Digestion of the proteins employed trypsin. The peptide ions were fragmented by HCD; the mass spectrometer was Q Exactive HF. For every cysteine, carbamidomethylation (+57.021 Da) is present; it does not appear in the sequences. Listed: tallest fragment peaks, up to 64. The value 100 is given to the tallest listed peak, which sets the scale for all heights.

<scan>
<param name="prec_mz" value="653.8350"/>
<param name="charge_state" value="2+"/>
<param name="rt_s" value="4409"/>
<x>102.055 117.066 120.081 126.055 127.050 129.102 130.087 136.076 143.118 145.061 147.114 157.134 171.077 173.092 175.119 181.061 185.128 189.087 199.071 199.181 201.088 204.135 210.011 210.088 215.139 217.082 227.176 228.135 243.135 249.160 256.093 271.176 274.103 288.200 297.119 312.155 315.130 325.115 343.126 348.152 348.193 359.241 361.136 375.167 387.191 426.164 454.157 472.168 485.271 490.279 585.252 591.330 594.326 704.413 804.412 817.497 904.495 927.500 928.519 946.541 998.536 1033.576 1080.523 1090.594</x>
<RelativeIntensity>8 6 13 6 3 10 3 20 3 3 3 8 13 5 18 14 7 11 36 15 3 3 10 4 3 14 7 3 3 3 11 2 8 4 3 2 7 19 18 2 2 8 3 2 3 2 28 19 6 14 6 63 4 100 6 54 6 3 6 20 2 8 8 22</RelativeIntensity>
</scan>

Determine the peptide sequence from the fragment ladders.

Precursor: m/z 653.8350; charge: 2+; neutral mass: 1305.655 Da.

From a start of water plus a proton (19.018), the y ions read from the C-terminal end:
y1 175.119: +156.101 = R
y2 288.200: +113.081 = L/I
y3 359.241: +71.041 = A
y4 490.279: +131.038 = M
y5 591.330: +101.051 = T
y6 704.413: +113.083 = L/I
y7 817.497: +113.084 = L/I
y8 946.541: +129.044 = E
y9 1033.576: +87.035 = S
y10 1090.594: +57.018 = G
From the last y ion up to MH+: 216.07 = possibly D + T, or E + S (order not shown)

b series | from N-terminus | start H+ (1.007):
b2 217.082: +216.075 = possibly D + T, or E + S (order not shown)
b3 274.103: +57.021 = G
b4 361.136: +87.033 = S

The steps fix [216.075]GSELLTMALR, where a mass stands for residues that they leave open. L stands for leucine or isoleucine, which have the same mass.

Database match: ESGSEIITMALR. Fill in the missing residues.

The gap of 216.075 is ES, calculated 216.075.
Whole peptide: calculated 1305.660 Da, measured 1305.655.

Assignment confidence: 99%
What each peak is: y6+ at 704.413 | y5+ at 591.330 | y7+ at 817.497 | b2-H2O+ at 199.071 | y10+ at 1090.594 | y8+ at 946.541 | b5-H2O+ at 472.168 | y1+ at 175.119 | b4-H2O+ at 343.126 | int II-CO at 199.181 | y4+ at 490.279 | b2+ at 217.082 | b3-H2O+ at 256.093 | a2+ at 189.087 | b3+ at 274.103 | int AL-CO at 157.134 | y3+ at 359.241 | a1+ at 102.055 | y9+ at 1033.576 | int II at 227.176 | int AL at 185.128 | b6-H2O+ at 585.252 | int SG-CO at 117.066 | y2+ at 288.200 | int EI at 243.135 | int IT at 215.139 | int SG at 145.061 | b4+ at 361.136 | int SG-H2O at 127.050 | int GSEI at 387.191 | y2-NH3+ at 271.176